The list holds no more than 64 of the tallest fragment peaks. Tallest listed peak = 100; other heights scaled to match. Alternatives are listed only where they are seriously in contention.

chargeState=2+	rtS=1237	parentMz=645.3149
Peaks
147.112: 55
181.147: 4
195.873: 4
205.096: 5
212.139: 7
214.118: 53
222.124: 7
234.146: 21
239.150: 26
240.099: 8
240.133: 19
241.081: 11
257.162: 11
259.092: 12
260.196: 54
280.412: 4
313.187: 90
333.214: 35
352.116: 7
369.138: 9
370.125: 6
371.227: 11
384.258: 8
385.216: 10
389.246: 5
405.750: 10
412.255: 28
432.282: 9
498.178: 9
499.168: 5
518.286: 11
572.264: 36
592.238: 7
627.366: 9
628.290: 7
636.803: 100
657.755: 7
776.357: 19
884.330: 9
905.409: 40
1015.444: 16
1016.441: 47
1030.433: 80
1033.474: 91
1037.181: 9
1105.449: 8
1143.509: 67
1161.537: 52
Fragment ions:
y1 +K 147.112
y2 +L 260.196
y3 +E 389.246
y4 +E 518.286
y6 +EE 776.357
y7 +E 905.409
y8 +Q 1033.474
y9 +Q 1161.537
b2 +KQ 257.162
b3 +Q 385.216
b8 1030.433
b9 +L 1143.509
b9^2 572.264
y3-H2O 371.227
y8-H2O 1015.444
y8-NH3 1016.441
b2-H2O 239.150
b2-NH3 240.133
parent-NH3^2 636.803
EE-H2O internal 241.081
EE internal 259.092
Top candidate: KQQEEEEELK [near certain, 99%]
Modifications: none
Elemental formula: C53H88N14O23
Monoisotopic mass: 1288.6147 Da
Precursor error: +0.4 ppm
Neutral mass: 1288.615 Da
Order not shown by the fragments: none

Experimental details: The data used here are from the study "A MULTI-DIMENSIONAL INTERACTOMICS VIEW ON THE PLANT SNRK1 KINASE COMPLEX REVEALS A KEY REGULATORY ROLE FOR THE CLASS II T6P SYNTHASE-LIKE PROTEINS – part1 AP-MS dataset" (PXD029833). Source species: Arabidopsis thaliana. Protein digestion was performed with trypsin.